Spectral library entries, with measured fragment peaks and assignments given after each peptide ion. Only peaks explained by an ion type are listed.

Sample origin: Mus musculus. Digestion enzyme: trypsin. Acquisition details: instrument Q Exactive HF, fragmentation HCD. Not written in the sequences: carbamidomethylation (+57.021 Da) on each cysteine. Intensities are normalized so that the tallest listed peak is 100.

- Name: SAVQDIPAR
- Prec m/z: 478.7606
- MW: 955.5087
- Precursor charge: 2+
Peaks
(131.081,51.7) a2
(158.092,6.0) y1-NH3
(159.076,60.1) b2
(175.118,46.1) y1
(240.132,4.1) b3-H2O
(246.155,3.7) y2
(258.143,16.5) b3
(326.182,20.9) y3-NH3
(341.186,19.4) y6-H2O^2
(343.207,64.8) y3
(350.192,5.6) y6^2
(456.291,79.5) y4
(571.318,94.6) y5
(681.365,6.6) y6-H2O
(682.350,31.0) y6-NH3
(699.375,100.0) y6
(798.444,28.3) y7
Probability correct: 99%

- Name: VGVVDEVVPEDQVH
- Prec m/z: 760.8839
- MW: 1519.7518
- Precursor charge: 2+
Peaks
(129.102,12.1) a2
(156.076,20.0) y1
(157.097,11.0) b2
(255.144,5.9) y2
(256.164,41.3) b3
(327.238,11.3) a4
(342.129,8.9) int PED
(343.161,6.4) int DQV
(344.143,21.5) int VDE
(355.233,6.2) b4
(371.192,6.4) int GVVD
(383.201,5.3) y3
(443.212,14.7) int VVDE
(452.249,3.9) b5-H2O
(470.186,22.2) int PEDQ
(498.229,8.9) y4
(569.255,34.4) int PEDQV
(571.306,5.7) a6
(581.293,5.9) b6-H2O
(599.301,16.1) b6
(627.274,5.2) y5
(670.377,4.0) a7
(698.369,7.5) b7
(706.313,4.0) y6-H2O
(724.323,100.0) y6
(823.391,32.3) y7
(922.462,9.2) y8
(1034.482,2.8) y9-NH3
(1051.503,6.8) y9
(1166.524,15.2) y10
(1265.598,3.9) y11
Probability correct: 99%